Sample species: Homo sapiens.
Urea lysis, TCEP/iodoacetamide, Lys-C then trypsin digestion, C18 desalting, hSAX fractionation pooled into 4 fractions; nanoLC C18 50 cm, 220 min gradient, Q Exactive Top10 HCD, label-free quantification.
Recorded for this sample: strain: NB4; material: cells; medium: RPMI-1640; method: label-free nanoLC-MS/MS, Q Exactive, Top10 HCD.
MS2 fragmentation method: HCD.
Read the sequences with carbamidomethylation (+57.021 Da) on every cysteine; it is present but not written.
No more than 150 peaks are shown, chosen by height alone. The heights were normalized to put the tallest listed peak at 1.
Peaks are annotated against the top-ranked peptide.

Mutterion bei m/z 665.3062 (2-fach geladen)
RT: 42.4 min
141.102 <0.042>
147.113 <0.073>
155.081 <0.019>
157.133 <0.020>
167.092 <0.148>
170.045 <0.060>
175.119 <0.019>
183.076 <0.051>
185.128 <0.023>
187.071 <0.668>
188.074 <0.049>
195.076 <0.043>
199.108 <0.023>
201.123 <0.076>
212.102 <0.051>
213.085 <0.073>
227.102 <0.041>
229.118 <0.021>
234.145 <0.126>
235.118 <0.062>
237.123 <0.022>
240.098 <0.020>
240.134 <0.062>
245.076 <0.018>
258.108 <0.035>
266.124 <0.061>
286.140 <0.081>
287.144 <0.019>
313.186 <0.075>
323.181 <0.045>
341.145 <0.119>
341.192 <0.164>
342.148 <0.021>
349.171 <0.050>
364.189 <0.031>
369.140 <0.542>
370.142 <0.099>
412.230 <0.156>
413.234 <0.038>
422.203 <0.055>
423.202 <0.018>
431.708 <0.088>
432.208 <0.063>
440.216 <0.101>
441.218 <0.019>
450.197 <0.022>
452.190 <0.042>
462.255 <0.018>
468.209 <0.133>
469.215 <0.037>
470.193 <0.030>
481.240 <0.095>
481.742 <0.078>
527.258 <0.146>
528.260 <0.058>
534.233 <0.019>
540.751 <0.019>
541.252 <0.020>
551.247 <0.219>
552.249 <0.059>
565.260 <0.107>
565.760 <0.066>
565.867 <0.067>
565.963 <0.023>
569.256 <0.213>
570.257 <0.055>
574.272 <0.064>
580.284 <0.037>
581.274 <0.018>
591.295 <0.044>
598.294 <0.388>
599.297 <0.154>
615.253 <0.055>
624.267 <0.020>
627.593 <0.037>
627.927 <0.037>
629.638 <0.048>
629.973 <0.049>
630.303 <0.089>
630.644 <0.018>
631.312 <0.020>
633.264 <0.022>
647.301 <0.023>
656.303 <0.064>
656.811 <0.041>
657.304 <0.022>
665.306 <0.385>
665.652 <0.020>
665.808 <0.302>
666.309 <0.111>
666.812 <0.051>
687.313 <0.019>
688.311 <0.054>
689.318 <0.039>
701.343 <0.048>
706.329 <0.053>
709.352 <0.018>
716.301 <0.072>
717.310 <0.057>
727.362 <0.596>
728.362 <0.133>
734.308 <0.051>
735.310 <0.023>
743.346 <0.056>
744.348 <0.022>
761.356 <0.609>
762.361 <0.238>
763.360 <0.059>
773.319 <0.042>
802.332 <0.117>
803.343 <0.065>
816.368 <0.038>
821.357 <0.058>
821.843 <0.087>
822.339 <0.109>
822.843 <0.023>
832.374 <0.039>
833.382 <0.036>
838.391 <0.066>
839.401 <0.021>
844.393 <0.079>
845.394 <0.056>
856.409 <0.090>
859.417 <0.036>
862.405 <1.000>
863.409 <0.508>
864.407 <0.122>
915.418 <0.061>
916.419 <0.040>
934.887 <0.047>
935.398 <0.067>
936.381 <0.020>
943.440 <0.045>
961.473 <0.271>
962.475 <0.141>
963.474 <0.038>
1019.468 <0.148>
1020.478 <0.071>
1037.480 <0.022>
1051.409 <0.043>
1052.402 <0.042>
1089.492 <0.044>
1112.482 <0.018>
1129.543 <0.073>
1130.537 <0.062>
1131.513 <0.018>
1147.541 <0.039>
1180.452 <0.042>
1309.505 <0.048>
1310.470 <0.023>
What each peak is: 341.192 -> y3+ +HKG, 412.230 -> y4+ +A, 527.258 -> y5+ +D, 598.294 -> y6+ +A, 761.356 -> y7+ +Y, 862.405 -> y8+ +T, 431.708 -> y8++, 961.473 -> y9+ +V, 481.240 -> y9++, 1147.541 -> y11+ +GE, 574.272 -> y11++, 183.076 -> b2+ +[Gln->pyro-Glu]-QA, 240.098 -> b3+ +G, 369.140 -> b4+ +E, 468.209 -> b5+ +V, 569.256 -> b6+ +T, 323.181 -> y3-H2O+, 580.284 -> y6-H2O+, 743.346 -> y7-H2O+, 844.393 -> y8-H2O+, 450.197 -> b5-H2O+, 551.247 -> b6-H2O+, 155.081 -> a2+, 212.102 -> a3+, 341.145 -> a4+, 440.216 -> a5+, 656.303 -> parent-H2O++, 665.306 -> parent++, 187.071 -> GE internal, 201.123 -> VT internal, 229.118 -> EV internal, 258.108 -> AGE internal, 286.140 -> GEV internal, 364.189 -> VTY internal, 188.074 -> GE internal isotope, 287.144 -> GEV internal isotope, 342.148 -> a4+ isotope, 370.142 -> b4+ isotope, 413.234 -> y4+ isotope, 432.208 -> y8++ isotope, 441.218 -> a5+ isotope, 469.215 -> b5+ isotope, 481.742 -> y9++ isotope, 528.260 -> y5+ isotope, 552.249 -> b6-H2O+ isotope, 570.257 -> b6+ isotope, 599.297 -> y6+ isotope, 665.808 -> parent++ isotope, 666.309 -> parent++ 2nd isotope, 666.812 -> parent++ 3rd isotope, 744.348 -> y7-H2O+ isotope, 762.361 -> y7+ isotope, 763.360 -> y7+ 2nd isotope, 845.394 -> y8-H2O+ isotope, 863.409 -> y8+ isotope, 864.407 -> y8+ 2nd isotope, 962.475 -> y9+ isotope, 963.474 -> y9+ 2nd isotope
Candidates:
1. [Gln->pyro-Glu]-QAGEVTYADAHKG | 0.99
Mods: cyclisation to pyroglutamate on the N-terminus
Calculated monoisotopic mass: 1328.5997 Da
Precursor mass error: -1.4 ppm
Share of listed intensity explained: 63%
Bond coverage: 9 of 12
Protein match: Serine/arginine-rich splicing factor 4 (SRSF4, Q08170)
Position in protein: 126-138
Organism: Homo sapiens